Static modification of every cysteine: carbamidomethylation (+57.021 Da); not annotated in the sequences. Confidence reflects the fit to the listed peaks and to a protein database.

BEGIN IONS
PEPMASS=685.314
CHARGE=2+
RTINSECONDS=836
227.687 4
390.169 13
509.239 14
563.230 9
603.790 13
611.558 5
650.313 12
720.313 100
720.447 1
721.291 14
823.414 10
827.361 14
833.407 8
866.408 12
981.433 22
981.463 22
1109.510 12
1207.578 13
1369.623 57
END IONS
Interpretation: YPEFLPGCSGSR (prob. 0.90)
Modified residues: only the fixed ones
Elemental formula: C60H88N16O19S
Calculated monoisotopic mass: 1368.6132 Da
Share of listed intensity explained: 60%
Backbone bonds with an ion: 5 of 11
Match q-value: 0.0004
Matched peaks: {"b3": 390.169, "y11(2+)": 603.790, "b5": 650.313, "y7": 720.313, "y8": 833.407, "y10": 1109.510, "precursor": 1369.623}

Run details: Experimental condition: organism: Vibrio parahaemolyticus; strain: RIMD2210633. The digestion used trypsin.